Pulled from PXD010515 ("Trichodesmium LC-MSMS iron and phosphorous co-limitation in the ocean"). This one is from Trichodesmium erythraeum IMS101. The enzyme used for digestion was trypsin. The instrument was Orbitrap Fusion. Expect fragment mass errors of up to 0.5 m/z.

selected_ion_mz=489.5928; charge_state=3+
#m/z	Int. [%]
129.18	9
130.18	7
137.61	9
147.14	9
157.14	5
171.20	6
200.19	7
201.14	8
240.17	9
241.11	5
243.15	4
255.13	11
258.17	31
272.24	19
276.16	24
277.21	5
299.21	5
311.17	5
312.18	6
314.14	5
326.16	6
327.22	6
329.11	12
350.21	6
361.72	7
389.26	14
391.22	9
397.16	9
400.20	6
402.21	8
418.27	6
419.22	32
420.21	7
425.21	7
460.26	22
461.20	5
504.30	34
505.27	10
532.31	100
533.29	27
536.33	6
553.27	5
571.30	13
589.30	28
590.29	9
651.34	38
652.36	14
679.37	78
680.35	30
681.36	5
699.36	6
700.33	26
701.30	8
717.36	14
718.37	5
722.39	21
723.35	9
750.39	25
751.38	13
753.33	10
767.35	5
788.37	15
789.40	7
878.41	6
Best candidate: DRFLFAQEAIEK
Posterior probability: 99%
Runners-up: nothing close
Modified residues: none
Formula: C67H103N17O20
Calculated monoisotopic mass: 1465.7565 Da
Precursor error: +0.0 ppm
Bond coverage: 10 of 11
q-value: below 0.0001
Neutral mass: 1465.757 Da
Stretches of unproven order: D1-R2
Marked peaks:
129.18: y1-18
147.14: y1
255.13: b2-17
258.17: y2-18
272.24: b2
276.16: y2
350.21: y6-18^2+
389.26: y3
391.22: a3
402.21: b3-17
419.22: b3
420.21: b3 13C
460.26: y4
461.20: y4 13C
504.30: b8^2+
532.31: b4
533.29: b4 13C
571.30: y5-18
589.30: y5
590.29: y5 13C
651.34: a5
679.37: b5
680.35: b5 13C
699.36: y6-18
700.33: y6-17
701.30: y6-17 13C
717.36: y6
718.37: y6 13C
750.39: b6
751.38: b6 13C
788.37: y7
789.40: y7 13C
878.41: b7